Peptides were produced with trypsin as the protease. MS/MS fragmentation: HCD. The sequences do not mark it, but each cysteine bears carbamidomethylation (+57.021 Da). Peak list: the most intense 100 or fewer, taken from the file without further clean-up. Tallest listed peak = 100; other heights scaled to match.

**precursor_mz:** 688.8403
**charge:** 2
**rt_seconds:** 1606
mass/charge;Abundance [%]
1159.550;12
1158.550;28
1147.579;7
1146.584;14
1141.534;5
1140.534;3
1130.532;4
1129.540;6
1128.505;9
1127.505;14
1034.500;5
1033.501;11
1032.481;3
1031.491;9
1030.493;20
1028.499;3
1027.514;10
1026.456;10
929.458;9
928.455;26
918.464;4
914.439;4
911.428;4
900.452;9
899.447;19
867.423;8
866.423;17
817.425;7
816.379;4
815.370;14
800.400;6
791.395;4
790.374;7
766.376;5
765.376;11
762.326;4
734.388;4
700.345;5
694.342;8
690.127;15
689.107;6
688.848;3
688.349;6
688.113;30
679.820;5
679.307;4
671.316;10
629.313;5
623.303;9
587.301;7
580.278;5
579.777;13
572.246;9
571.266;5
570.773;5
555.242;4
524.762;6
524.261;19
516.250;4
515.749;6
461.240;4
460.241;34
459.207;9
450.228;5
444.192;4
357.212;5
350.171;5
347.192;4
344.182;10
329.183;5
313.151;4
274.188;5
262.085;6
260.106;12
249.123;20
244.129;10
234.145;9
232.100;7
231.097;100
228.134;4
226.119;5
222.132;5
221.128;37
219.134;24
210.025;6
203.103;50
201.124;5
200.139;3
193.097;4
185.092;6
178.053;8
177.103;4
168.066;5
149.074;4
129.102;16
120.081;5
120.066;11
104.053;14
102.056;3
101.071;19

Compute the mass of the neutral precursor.
1375.666 Da, which is the difference m/z − 1.00728 multiplied by 2.

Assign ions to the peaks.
[(120.066, "y1 +T"), (219.134, "y2 +V"), (347.192, "y3 +Q"), (790.374, "y7"), (918.464, "y8 +K"), (1033.501, "y9 +D"), (1146.584, "y10 +I"), (231.097, "b2 +TE"), (344.182, "b3 +I"), (459.207, "b4 +D"), (587.301, "b5 +K"), (899.447, "b8 +PSQ"), (450.228, "b8^2"), (1030.493, "b9 +M"), (515.749, "b9^2"), (1158.550, "b10 +Q"), (579.777, "b10^2"), (629.313, "b11^2 +V"), (102.056, "y1-H2O"), (201.124, "y2-H2O"), (329.183, "y3-H2O"), (1129.540, "y10-NH3"), (1140.534, "b10-H2O"), (1141.534, "b10-NH3"), (570.773, "b10-H2O^2"), (571.266, "b10-NH3^2"), (203.103, "a2"), (185.092, "int. PS"), (200.139, "int. QV-CO"), (228.134, "int. QV"), (244.129, "int. DK"), (260.106, "int. QM"), (313.151, "int. PSQ"), (357.212, "int. IDK"), (444.192, "int. PSQM"), (572.246, "int. PSQMQ"), (671.316, "int. PSQMQV"), (101.071, "imm. Q"), (104.053, "imm. M"), (232.100, "b2 M+1"), (516.250, "b9^2 M+1"), (580.278, "b10^2 M+1"), (900.452, "b8 M+1"), (1031.491, "b9 M+1"), (1034.500, "y9 M+1"), (1147.579, "y10 M+1"), (1159.550, "b10 M+1")]

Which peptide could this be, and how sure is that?
TEIDKPSQMQVT
Conf.: confident

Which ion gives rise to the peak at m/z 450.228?
mz=450.228; ion=b8^2; description=the first 8 residues (TEIDKPSQ), charge 2+